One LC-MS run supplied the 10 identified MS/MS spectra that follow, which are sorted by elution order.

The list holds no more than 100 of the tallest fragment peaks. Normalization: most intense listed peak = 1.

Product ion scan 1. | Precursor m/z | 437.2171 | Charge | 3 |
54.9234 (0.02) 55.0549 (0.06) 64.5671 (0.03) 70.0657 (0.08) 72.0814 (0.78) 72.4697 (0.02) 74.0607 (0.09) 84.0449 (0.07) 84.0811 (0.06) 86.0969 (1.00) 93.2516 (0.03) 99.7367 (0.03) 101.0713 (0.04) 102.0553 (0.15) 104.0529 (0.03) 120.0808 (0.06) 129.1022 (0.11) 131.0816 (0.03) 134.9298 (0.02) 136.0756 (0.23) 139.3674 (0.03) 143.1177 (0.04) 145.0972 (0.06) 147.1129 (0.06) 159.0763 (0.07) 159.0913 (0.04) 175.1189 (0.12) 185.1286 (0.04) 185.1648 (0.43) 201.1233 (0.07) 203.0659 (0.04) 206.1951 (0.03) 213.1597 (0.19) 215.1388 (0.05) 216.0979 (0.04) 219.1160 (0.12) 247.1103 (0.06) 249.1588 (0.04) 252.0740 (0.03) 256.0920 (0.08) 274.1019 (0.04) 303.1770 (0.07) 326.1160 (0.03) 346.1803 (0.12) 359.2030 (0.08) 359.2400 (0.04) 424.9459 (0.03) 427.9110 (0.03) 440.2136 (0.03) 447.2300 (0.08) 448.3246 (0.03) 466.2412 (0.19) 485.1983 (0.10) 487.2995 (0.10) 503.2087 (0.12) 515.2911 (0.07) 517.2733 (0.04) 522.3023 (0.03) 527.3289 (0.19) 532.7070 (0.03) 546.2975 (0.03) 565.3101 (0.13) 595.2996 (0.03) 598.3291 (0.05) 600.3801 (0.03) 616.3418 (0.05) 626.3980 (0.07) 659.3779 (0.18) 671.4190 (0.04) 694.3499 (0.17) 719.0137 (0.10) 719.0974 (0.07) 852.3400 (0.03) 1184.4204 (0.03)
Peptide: ASENTLEVYQR - 99%
Peak annotations: 86.0969 [imm(L/I)] | 72.0814 [imm(V)] | 136.0756 [imm(Y)] | 466.2412 [y3] | 694.3499 [y5] | 102.0553 [imm(E)] | 565.3101 [y4] | 175.1189 [y1] | 503.2087 [b5] | 485.1983 [b5-H2O] | 74.0607 [imm(T)] | 159.0763 [b2] | 84.0449 [imm(E-H2O)] | 303.1770 [y2] | 215.1388 [int TL] | 216.0979 [int NT] | 101.0713 [imm(Q)] | 131.0816 [a2]

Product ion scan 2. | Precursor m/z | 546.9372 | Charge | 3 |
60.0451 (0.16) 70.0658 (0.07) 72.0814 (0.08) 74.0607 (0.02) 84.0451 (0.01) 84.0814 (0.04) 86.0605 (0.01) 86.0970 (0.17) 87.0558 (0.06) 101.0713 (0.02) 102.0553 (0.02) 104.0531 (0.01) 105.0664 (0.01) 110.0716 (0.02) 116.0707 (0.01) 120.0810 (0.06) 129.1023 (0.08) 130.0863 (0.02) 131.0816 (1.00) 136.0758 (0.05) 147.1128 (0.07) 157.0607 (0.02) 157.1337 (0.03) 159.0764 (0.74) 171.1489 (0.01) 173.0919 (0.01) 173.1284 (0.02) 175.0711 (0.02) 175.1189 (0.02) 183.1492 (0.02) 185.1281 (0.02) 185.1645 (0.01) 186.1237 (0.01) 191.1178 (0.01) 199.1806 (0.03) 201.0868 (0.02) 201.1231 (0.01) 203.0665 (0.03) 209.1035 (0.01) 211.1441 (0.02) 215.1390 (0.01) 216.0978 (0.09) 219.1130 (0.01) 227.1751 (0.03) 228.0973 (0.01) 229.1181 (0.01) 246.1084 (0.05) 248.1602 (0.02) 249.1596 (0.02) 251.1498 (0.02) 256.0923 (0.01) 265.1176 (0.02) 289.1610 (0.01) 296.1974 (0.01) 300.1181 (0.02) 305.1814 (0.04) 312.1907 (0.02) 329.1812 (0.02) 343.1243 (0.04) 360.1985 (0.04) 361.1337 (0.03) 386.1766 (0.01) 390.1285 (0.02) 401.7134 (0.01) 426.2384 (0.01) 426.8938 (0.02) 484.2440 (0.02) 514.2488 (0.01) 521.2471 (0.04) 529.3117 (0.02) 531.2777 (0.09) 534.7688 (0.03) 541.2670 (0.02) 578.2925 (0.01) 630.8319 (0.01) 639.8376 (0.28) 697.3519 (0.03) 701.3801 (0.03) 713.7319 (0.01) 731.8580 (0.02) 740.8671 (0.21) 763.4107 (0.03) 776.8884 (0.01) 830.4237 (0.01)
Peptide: SASDPLTHEGLPEGTK - 99%
Peak annotations: 131.0816 [a2] | 159.0764 [b2] | 639.8376 [y12^2] | 740.8671 [y14^2] | 86.0970 [imm(L/I)] | 60.0451 [a1] | 531.2777 [y5] | 129.1023 [y1-H2O] | 70.0658 [imm(P)] | 147.1128 [y1] | 246.1084 [b3] | 305.1814 [y3] | 343.1243 [b4-H2O] | 84.0814 [imm(K-NH3)] | 361.1337 [b4] | 697.3519 [y13^2] | 203.0665 [int SD] | 534.7688 [y10^2] | 701.3801 [y7] | 110.0716 [imm(H)] | 211.1441 [int PL] | 731.8580 [y14-H2O^2] | 74.0607 [y1^2] | 183.1492 [int PL-CO] | 484.2440 [y9^2] | 541.2670 [precursor-NH3^3] | 300.1181 [int SDP] | 248.1602 [y2] | 312.1907 [int PLT] | 102.0553 [imm(E)] | 175.0711 [int SD-CO] | 130.0863 [y1-NH3] | 209.1035 [y4-NH3^2] | 630.8319 [y12-H2O^2] | 215.1390 [int LT] | 514.2488 [y5-NH3] | 116.0707 [y2-NH3^2] | 84.0451 [imm(E-H2O)] | 830.4237 [y8] | 578.2925 [int PLTHE] | 228.0973 [b3-H2O]

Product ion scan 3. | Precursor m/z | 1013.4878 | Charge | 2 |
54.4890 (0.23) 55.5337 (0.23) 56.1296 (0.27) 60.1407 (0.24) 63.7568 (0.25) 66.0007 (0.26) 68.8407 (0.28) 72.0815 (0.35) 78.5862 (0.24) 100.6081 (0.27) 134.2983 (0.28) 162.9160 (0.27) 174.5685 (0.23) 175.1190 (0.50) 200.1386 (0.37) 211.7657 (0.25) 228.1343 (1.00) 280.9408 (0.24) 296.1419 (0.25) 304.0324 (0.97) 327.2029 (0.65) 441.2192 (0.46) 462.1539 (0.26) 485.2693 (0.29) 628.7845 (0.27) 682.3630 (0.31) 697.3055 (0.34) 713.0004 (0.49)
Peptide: NLVDQDEYPAAQQIHER - 90%
Peak annotations: 228.1343 [b2] | 327.2029 [b3] | 175.1190 [y1] | 441.2192 [y3] | 200.1386 [a2] | 72.0815 [imm(V)] | 682.3630 [y5]

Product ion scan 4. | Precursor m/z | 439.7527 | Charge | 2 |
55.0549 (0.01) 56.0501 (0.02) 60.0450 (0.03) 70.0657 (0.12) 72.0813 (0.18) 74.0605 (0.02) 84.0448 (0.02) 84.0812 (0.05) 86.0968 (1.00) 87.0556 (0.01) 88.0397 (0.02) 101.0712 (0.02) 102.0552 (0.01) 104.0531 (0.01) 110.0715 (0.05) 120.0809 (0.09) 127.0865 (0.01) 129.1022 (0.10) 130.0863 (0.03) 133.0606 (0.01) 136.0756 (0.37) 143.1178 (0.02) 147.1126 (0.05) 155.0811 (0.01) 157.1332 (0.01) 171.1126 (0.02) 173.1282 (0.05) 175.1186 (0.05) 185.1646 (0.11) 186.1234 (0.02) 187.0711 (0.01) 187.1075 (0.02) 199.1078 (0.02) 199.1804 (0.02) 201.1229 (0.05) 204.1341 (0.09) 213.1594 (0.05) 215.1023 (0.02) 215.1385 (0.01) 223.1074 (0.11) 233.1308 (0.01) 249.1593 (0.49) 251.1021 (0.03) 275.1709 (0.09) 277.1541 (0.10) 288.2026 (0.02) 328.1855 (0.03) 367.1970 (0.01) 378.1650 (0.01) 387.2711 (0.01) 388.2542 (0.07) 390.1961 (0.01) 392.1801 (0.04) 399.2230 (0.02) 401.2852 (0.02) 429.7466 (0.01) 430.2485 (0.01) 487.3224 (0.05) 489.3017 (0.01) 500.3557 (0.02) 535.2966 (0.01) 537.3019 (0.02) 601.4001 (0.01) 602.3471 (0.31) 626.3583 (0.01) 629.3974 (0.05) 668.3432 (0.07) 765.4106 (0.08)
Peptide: LYDVLAGK - 99%
Peak annotations: 86.0968 [imm(L/I)] | 249.1593 [a2] | 136.0756 [imm(Y)] | 602.3471 [y6] | 72.0813 [imm(V)] | 185.1646 [int VL-CO] | 129.1022 [y1-H2O] | 277.1541 [b2] | 275.1709 [y3] | 204.1341 [y2] | 765.4106 [y7] | 388.2542 [y4] | 147.1126 [y1] | 84.0812 [imm(K-NH3)] | 213.1594 [int VL] | 487.3224 [y5] | 392.1801 [b3] | 328.1855 [int DVL] | 130.0863 [y1-NH3] | 186.1234 [y2-H2O] | 187.1075 [y2-NH3] | 399.2230 [int DVLA] | 88.0397 [imm(D)] | 215.1023 [int DV] | 378.1650 [int YDV]

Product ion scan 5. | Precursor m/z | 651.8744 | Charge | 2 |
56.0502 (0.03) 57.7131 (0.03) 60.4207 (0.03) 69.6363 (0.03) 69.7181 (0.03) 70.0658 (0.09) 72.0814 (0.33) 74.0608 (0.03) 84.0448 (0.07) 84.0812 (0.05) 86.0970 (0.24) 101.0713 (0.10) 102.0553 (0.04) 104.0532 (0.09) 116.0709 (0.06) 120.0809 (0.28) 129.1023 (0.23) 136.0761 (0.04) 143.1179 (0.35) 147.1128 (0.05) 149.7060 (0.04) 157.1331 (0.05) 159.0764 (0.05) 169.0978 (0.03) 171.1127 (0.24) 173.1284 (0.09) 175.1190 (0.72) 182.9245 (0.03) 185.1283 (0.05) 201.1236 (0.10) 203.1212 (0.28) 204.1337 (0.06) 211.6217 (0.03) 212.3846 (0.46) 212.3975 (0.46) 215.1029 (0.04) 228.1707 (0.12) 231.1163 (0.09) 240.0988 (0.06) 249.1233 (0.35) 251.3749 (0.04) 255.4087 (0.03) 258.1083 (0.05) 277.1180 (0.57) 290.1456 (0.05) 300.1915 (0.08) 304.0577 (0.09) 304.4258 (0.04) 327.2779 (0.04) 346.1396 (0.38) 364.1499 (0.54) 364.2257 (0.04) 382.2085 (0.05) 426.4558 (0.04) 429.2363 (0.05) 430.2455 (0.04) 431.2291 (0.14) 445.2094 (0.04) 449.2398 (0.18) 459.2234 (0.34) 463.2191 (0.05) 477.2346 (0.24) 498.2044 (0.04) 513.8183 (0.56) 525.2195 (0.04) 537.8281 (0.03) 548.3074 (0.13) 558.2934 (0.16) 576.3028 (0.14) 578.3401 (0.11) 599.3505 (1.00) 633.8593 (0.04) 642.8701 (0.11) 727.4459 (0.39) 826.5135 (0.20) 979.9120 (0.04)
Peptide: FESIVKPLVDR - 99%
Peak annotations: 599.3505 [y5] | 175.1190 [y1] | 277.1180 [b2] | 513.8183 [y9^2] | 364.1499 [b3] | 727.4459 [y6] | 346.1396 [b3-H2O] | 249.1233 [a2] | 459.2234 [b4-H2O] | 72.0814 [imm(V)] | 120.0809 [imm(F)] | 86.0970 [imm(L/I)] | 477.2346 [b4] | 826.5135 [y7] | 449.2398 [a4] | 558.2934 [b5-H2O] | 576.3028 [b5] | 548.3074 [a5] | 228.1707 [int VK] | 578.3401 [y10^2] | 642.8701 [precursor-H2O^2] | 201.1236 [int SI] | 173.1284 [int SI-CO] | 70.0658 [imm(P)] | 300.1915 [int SIV] | 84.0448 [imm(E-H2O)] | 429.2363 [int ESIV] | 290.1456 [y2] | 84.0812 [imm(K-NH3)] | 102.0553 [imm(E)] | 364.2257 [y6^2] | 215.1029 [int VD]

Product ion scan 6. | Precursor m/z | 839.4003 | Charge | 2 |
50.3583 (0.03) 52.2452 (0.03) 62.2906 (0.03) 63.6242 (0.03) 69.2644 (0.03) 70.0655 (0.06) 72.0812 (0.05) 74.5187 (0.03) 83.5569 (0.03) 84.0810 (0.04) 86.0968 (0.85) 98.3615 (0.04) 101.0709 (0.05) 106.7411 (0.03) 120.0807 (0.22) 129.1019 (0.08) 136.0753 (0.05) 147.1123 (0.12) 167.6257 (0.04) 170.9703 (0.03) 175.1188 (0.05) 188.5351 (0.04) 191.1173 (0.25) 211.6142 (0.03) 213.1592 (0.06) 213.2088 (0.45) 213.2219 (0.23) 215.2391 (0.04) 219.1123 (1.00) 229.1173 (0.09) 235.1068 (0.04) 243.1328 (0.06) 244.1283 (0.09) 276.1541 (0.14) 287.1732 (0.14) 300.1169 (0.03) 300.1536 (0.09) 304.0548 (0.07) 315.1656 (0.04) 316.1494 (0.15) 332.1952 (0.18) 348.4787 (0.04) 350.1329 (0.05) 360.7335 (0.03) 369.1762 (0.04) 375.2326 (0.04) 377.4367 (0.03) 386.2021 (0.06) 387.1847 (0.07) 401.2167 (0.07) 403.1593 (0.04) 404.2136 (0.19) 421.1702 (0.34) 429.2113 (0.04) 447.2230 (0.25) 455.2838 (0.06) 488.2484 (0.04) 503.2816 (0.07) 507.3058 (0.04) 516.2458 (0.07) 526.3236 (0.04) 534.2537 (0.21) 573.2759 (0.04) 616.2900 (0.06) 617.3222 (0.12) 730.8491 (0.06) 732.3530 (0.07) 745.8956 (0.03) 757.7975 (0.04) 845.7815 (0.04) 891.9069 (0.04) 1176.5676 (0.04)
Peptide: ELKDGC(cam)VC(cam)VNVAGEK - 99%
Peak annotations: 86.0968 [imm(L/I)] | 404.2136 [y4] | 316.1494 [y3-NH3] | 276.1541 [y2] | 147.1123 [y1] | 617.3222 [y6] | 129.1019 [y1-H2O] | 503.2816 [y5] | 387.1847 [y4-NH3] | 243.1328 [b2] | 386.2021 [y4-H2O] | 72.0812 [imm(V)] | 488.2484 [y9^2] | 315.1656 [y3-H2O] | 84.0810 [imm(K-NH3)]

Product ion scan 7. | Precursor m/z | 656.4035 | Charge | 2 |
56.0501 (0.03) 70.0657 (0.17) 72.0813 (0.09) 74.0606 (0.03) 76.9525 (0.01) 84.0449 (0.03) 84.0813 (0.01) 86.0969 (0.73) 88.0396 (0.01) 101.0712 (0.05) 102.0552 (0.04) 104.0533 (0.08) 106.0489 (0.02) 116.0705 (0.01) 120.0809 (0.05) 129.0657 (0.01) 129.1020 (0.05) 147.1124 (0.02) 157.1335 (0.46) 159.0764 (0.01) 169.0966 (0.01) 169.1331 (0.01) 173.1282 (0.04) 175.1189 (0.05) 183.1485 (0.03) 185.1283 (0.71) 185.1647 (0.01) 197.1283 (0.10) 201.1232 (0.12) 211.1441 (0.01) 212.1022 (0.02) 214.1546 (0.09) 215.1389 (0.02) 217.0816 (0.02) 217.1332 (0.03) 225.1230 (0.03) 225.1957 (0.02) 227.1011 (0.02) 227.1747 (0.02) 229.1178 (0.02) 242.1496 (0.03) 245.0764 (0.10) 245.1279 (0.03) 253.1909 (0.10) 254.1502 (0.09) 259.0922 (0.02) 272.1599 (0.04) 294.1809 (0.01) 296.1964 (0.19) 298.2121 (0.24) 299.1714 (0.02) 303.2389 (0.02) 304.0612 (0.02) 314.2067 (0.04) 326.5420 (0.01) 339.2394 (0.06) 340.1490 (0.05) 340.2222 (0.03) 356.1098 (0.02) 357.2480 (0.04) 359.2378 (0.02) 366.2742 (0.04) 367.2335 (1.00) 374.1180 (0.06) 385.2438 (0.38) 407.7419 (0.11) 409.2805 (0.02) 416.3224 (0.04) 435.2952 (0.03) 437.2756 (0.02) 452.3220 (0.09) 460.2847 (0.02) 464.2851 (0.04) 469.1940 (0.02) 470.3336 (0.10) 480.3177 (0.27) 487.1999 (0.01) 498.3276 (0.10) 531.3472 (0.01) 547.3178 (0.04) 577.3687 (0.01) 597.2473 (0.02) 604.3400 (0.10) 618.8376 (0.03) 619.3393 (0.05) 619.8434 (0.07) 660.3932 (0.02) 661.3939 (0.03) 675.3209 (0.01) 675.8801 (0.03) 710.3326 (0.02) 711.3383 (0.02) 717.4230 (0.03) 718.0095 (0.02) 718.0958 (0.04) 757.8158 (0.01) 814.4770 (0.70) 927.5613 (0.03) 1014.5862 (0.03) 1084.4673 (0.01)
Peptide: AILSLPLGSTALR - 99%
Peak annotations: 367.2335 [b4-H2O] | 86.0969 [imm(L/I)] | 185.1283 [b2] | 814.4770 [y8] | 157.1335 [a2] | 385.2438 [b4] | 480.3177 [b5-H2O] | 298.2121 [b3] | 296.1964 [int ILS-H2O] | 70.0657 [imm(P)] | 201.1232 [int LS] | 407.7419 [y8^2] | 498.3276 [b5] | 604.3400 [y6] | 470.3336 [a5] | 175.1189 [y1] | 357.2480 [a4] | 314.2067 [int ILS] | 547.3178 [y5] | 464.2851 [y9^2] | 173.1282 [int LS-CO] | 717.4230 [y7] | 1014.5862 [y10] | 74.0606 [imm(T)] | 927.5613 [y9] | 183.1485 [int LP-CO] | 460.2847 [y4] | 227.1747 [int IL] | 359.2378 [y3] | 211.1441 [int LP] | 577.3687 [b6-H2O]

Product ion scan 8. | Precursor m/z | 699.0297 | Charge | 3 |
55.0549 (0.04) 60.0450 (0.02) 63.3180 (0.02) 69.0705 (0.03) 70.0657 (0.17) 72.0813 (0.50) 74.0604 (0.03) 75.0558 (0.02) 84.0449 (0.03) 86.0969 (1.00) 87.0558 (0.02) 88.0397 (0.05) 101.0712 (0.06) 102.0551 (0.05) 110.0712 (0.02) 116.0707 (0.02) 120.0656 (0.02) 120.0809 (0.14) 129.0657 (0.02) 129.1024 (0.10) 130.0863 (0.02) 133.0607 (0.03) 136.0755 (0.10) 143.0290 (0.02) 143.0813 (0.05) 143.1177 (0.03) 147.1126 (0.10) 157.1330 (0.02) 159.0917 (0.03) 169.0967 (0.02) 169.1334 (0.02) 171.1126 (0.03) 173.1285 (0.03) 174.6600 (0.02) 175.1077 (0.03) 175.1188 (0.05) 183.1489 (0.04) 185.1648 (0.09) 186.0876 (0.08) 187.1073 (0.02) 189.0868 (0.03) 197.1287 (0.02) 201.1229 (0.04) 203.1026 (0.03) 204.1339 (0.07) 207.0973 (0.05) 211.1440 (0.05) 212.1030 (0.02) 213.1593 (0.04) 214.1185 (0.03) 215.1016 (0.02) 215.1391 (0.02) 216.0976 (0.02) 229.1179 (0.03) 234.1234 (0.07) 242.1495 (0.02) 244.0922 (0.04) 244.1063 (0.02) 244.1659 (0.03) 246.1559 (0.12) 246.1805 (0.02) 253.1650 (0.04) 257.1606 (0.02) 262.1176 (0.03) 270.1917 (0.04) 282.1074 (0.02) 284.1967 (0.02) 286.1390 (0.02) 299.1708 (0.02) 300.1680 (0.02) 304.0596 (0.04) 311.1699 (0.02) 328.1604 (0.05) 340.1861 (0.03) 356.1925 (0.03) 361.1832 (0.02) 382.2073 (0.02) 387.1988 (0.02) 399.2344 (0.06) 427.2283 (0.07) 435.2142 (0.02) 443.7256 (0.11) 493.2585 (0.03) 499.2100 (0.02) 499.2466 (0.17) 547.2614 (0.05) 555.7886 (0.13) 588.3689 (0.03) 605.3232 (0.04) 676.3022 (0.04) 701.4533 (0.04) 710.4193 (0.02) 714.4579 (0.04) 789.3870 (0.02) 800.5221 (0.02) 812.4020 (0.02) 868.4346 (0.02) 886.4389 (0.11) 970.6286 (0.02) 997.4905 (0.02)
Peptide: LRPC(cam)GDLGQIVPLEWDAR - 99%
Peak annotations: 86.0969 [imm(L/I)] | 72.0813 [imm(V)] | 70.0657 [imm(P)] | 499.2466 [b9^2] | 555.7886 [b10^2] | 246.1559 [y2] | 443.7256 [y7^2] | 886.4389 [y7] | 185.1648 [int IV-CO] | 186.0876 [int GQ] | 101.0712 [imm(Q)] | 102.0551 [imm(E)] | 211.1440 [int PL] | 547.2614 [y4] | 88.0397 [imm(D)] | 175.1188 [y1] | 201.1229 [int DL-CO] | 270.1917 [b2] | 183.1489 [int PL-CO] | 213.1593 [int IV] | 253.1650 [b2-NH3] | 676.3022 [y5] | 605.3232 [b11^2] | 143.1177 [int LG-CO] | 84.0449 [imm(E-H2O)] | 171.1126 [int LG] | 229.1179 [int DL] | 493.2585 [y8^2] | 159.0917 [imm(W)] | 340.1861 [int PLE] | 997.4905 [b9] | 299.1708 [int LGQ] | 197.1287 [int VP] | 169.1334 [int VP-CO] | 812.4020 [b7] | 242.1495 [int QI] | 361.1832 [y3] | 435.2142 [b8^2] | 286.1390 [int GDL] | 868.4346 [y7-H2O] | 789.3870 [y6]
Apparently also in the isolation window: AAAGGVGLVLTQIVK [z=2] - 143.0813 [b2] | 147.1126 [y1] | 214.1185 [b3] | 246.1805 [y2] | 328.1604 [b5] | 427.2283 [b6] | 588.3689 [y5] | 701.4533 [y6] | 800.5221 [y7] | 970.6286 [y9]

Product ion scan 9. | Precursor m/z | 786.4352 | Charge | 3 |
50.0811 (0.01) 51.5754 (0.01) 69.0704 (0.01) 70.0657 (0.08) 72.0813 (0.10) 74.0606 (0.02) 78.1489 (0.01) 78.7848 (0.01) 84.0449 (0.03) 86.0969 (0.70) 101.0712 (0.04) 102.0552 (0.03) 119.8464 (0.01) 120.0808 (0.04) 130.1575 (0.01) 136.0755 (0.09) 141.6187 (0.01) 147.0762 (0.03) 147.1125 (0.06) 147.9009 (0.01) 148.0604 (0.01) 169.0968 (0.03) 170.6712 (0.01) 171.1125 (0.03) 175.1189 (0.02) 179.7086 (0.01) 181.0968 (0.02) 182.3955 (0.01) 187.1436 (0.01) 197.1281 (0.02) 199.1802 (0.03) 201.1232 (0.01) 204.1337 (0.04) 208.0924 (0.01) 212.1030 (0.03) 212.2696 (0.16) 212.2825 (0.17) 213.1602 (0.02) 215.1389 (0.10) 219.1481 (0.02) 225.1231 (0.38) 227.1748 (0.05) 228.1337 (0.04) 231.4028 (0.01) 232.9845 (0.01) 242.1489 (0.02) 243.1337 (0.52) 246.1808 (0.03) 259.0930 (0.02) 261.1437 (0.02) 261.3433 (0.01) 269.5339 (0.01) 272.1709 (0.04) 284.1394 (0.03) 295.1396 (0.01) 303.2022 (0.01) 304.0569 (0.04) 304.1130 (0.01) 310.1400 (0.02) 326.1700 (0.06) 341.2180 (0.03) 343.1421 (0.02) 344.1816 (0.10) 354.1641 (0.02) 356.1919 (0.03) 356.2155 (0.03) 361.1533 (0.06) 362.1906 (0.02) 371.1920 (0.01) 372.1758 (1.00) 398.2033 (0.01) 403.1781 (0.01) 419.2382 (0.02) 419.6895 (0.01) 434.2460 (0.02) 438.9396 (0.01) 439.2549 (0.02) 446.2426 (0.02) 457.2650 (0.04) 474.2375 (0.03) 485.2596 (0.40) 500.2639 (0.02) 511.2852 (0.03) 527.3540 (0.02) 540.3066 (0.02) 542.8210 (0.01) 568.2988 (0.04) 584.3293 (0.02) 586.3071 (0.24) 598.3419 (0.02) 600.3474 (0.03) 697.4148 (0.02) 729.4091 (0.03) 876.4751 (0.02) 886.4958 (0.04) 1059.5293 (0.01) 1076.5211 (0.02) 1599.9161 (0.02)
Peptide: (ac)-SIELTPATQLGFPRPFTNVVK - 90%
Peak annotations: 372.1758 [b3] | 86.0969 [imm(L/I)] | 243.1337 [b2] | 485.2596 [b4] | 225.1231 [b2-H2O] | 586.3071 [b5] | 344.1816 [a3] | 215.1389 [a2] | 72.0813 [imm(V)] | 70.0657 [imm(P)] | 147.1125 [y1] | 120.0808 [imm(F)] | 457.2650 [a4] | 886.4958 [y16^2] | 101.0712 [imm(Q)] | 568.2988 [b5-H2O] | 84.0449 [imm(E-H2O)] | 511.2852 [int PATQL] | 171.1125 [int LG] | 356.2155 [int IEL] | 246.1808 [y2] | 102.0552 [a1] | 169.0968 [int PA] | 446.2426 [int QLGF] | 74.0606 [y1^2] | 354.1641 [b3-H2O] | 242.1489 [int QL] | 371.1920 [int TPAT] | 398.2033 [int PATQ]

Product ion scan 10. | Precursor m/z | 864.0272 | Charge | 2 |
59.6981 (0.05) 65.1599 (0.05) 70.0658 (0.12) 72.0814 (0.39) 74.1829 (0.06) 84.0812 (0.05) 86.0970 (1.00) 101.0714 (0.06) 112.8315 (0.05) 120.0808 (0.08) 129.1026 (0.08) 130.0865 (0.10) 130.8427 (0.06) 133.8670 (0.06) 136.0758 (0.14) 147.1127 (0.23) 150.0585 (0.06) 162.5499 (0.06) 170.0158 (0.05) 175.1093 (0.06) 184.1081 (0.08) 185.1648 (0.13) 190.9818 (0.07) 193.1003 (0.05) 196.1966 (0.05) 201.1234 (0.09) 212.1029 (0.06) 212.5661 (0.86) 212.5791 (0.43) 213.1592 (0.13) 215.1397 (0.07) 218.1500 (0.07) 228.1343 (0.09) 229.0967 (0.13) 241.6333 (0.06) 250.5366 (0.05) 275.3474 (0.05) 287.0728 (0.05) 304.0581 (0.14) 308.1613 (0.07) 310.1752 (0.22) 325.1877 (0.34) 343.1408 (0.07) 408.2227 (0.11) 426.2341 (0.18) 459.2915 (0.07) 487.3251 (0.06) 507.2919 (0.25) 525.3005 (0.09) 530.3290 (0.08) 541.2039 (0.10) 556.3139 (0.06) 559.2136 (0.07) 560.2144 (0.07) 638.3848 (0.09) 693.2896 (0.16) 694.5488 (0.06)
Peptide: NPITVLLNLVQLVYK - 99%
Peak annotations: 86.0970 [imm(L/I)] | 72.0814 [imm(V)] | 325.1877 [b3] | 507.2919 [b5-H2O] | 147.1127 [y1] | 310.1752 [y2] | 426.2341 [b4] | 136.0758 [imm(Y)] | 185.1648 [int VL-CO] | 213.1592 [int VL] | 70.0658 [imm(P)] | 408.2227 [b4-H2O] | 130.0865 [y1-NH3] | 228.1343 [int LN] | 201.1234 [int TV] | 638.3848 [b6] | 525.3005 [b5] | 184.1081 [a2] | 129.1026 [y1-H2O] | 215.1397 [int IT] | 308.1613 [b3-NH3] | 101.0714 [imm(Q)] | 212.1029 [b2] | 84.0812 [imm(K-NH3)]

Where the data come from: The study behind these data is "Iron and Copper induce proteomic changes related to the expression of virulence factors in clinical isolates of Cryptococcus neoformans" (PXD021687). The sample analysed here came from Cryptococcus neoformans VNI. Cells were broken by bead beating in lysis buffer and the cytoplasmic extract was cleaned on a concentrator gel. Proteins were reduced, alkylated and digested in-gel with trypsin. Label-free nanoLC-MS/MS was run on an EASY-nLC1000 with a Q Exactive HF. The sample: strain: clinical isolate 2807 (VNI); material: cytoplasmic protein extract of yeast cells; medium: minimal medium. The peptides result from digestion with trypsin. The instrument in this experiment was Q Exactive HF.